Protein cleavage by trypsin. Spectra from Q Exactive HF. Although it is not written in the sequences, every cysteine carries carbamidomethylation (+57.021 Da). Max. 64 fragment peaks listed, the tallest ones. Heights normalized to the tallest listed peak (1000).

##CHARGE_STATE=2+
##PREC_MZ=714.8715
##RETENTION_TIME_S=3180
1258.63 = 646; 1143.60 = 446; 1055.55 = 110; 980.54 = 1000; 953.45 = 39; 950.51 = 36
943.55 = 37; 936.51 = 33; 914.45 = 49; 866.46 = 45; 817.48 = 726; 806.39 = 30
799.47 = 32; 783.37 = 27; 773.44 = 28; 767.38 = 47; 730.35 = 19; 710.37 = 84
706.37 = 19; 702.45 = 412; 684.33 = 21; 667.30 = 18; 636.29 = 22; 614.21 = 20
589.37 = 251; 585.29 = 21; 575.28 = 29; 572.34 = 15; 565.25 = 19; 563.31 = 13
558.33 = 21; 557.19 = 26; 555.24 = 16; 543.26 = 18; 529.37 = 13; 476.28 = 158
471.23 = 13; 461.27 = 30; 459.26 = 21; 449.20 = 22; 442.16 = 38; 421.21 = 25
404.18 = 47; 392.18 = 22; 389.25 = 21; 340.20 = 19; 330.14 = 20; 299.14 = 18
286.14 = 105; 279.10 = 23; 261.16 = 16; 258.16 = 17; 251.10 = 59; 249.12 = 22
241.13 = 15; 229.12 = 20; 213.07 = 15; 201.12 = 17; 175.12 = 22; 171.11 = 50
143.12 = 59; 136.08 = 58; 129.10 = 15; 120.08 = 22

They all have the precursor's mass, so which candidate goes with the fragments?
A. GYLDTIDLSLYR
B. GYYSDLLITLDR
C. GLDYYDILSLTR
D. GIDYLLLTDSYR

Answer: C

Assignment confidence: near certain, 99%
Peak identities: 136.08 is immonium Y, 143.12 is a(2), 171.11 is b(2), 175.12 is y(1), 201.12 is internal-LS, 229.12 is internal-LD, 251.10 is internal-DY-CO, 258.16 is y(2)-H2O, 279.10 is internal-DY, 286.14 is b(3), 389.25 is y(3), 392.18 is internal-LDY, 421.21 is a(4), 442.16 is internal-DYY, 449.20 is b(4), 459.26 is y(4)-NH3, 476.28 is y(4), 555.24 is internal-LDYY, 557.19 is internal-DYYD, 572.34 is y(5)-NH3, 589.37 is y(5), 702.45 is y(6), 799.47 is y(7)-H2O, 817.48 is y(7), 953.45 is b(8), 980.54 is y(8), 1143.60 is y(9), 1258.63 is y(10)